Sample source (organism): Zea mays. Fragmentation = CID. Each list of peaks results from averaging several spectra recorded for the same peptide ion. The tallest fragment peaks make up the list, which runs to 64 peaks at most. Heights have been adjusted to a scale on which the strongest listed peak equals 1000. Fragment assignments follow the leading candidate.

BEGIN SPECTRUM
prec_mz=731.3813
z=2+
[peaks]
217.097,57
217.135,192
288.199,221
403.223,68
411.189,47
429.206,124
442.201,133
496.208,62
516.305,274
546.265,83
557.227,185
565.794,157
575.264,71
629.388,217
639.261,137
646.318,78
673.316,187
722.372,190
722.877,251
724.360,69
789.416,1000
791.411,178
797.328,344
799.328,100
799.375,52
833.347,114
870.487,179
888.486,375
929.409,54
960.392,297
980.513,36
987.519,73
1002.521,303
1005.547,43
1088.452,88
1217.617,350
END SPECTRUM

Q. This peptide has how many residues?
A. Residue count: 12.

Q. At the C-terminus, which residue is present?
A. Arginine, i.e. R.

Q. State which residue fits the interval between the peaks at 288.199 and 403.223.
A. Observed difference: 115.024. Matching residue: aspartate (D). Residue mass: 115.027.

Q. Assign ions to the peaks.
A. 288.199 y2+ +LR, 403.223 y3+ +D, 516.305 y4+ +L, 629.388 y5+ +I, 789.416 y6+ +C(cam), 888.486 y7+ +V, 1002.521 y8+ +N, 565.794 y9++ +Q, 1217.617 y10+ +S, 673.316 b6+, 833.347 b7+ +C(cam), 870.487 y7-H2O+, 442.201 b4-H2O+, 557.227 b5-NH3+, 929.409 b8-NH3+, 217.135 a2+, 722.372 precursor-H2O++, 429.206 int. SQNV, 722.877 precursor-H2O++ M+1

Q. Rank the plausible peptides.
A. MLSQNVC(cam)ILDLR
Chance of being right: 0.99